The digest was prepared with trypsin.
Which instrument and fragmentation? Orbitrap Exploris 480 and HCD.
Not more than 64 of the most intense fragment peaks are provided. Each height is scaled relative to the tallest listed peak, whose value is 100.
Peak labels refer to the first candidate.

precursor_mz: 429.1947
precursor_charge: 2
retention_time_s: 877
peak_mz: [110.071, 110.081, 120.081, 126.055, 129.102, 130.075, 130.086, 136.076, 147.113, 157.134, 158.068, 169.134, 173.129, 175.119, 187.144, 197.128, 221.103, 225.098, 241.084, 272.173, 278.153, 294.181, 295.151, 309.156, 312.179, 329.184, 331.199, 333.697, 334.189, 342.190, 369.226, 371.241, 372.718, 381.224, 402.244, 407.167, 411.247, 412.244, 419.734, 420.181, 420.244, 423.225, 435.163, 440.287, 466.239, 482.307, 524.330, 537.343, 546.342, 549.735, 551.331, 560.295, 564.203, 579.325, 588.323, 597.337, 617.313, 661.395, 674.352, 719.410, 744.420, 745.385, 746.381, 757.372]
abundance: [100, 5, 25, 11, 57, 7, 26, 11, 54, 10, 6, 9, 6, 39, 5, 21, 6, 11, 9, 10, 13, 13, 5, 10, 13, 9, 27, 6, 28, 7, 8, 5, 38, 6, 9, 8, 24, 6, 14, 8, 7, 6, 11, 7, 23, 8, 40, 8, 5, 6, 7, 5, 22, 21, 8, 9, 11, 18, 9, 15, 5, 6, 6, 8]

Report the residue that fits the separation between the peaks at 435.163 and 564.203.
Measured gap 129.040 versus residue mass 129.043: a match to glutamate (E).

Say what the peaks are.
{"y1 +K": 147.113, "y2 +F": 294.181, "y3 +E": 423.225, "y5 +GH": 617.313, "y5^2+": 309.156, "b2 +(pyro)-QE": 241.084, "b4 +GH": 435.163, "b5 +E": 564.203, "y1-H2O": 129.102, "y1-NH3": 130.086, "a4": 407.167, "immonium H": 110.071, "immonium F": 120.081}

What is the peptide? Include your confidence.
(pyro)-QEGHEFK (high, 95%)